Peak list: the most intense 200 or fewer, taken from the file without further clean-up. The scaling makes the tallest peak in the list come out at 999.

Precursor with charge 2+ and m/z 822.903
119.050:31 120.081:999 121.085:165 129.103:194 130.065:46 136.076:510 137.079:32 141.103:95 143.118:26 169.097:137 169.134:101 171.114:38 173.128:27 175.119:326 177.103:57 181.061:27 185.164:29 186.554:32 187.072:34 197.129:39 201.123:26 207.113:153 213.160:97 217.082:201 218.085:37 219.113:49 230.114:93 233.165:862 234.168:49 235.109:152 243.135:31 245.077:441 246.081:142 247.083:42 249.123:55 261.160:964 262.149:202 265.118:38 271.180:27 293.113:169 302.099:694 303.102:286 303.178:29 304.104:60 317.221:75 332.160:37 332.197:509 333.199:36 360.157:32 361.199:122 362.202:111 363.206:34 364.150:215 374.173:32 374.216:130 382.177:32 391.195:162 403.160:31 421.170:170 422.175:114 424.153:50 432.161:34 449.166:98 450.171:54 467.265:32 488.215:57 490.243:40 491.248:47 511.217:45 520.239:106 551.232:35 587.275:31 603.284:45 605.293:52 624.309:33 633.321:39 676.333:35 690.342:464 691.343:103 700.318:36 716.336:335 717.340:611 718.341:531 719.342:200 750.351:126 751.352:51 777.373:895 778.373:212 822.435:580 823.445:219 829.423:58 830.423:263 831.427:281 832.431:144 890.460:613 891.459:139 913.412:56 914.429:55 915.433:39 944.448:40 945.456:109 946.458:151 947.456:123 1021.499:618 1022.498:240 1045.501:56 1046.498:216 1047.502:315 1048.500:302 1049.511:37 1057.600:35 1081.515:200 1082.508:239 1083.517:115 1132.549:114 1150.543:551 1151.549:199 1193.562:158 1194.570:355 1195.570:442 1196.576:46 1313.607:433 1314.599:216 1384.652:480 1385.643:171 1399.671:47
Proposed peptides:
1. LFAYEMLSGLEESR	confident
Modified residues: none
Calculated mass: 1643.7865 Da
Intensity explained: 51%
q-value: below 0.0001
From protein: Transcriptional regulator, TetR family (Pden_1121, A1B135)
Neutral mass: 1643.791 Da
Explained peaks: 175.12: y1 | 262.15: y2 | 391.20: y3 | 520.24: y4 | 633.32: y5 | 690.34: y6 | 777.37: y7 | 890.46: y8 | 1021.50: y9 | 1150.54: y10 | 1313.61: y11 | 1384.65: y12 | 261.16: b2 | 332.20: b3 | 624.31: b5 | 233.17: a2 | 143.12: internal-GL-CO | 171.11: internal-GL | 173.13: internal-LS-CO | 201.12: internal-LS | 207.11: internal-AY-CO | 217.08: internal-ES | 219.11: internal-FA | 235.11: internal-AY | 243.14: internal-LE | 265.12: internal-YE-CO | 293.11: internal-YE | 364.15: internal-AYE | 374.17: internal-EML | 382.18: internal-FAY | 424.15: internal-YEM | 511.22: internal-FAYE | 120.08: imm. F | 136.08: imm. Y | 121.09: imm. F iso1 | 137.08: imm. Y iso1 | 218.09: internal-ES iso1 | 234.17: a2 iso1 | 333.20: b3 iso1 | 691.34: y6 iso1 | 778.37: y7 iso1 | 891.46: y8 iso1 | 1022.50: y9 iso1 | 1151.55: y10 iso1 | 1314.60: y11 iso1

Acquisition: The sample analysed here came from Paracoccus denitrificans PD1222. Sample details: strain: PD1222; material: cells; time: mid-exponential phase; extract: SDS lysate, tryptic peptides (SP3). Proteins were subjected to digestion with trypsin. Note that the instrument was Q Exactive.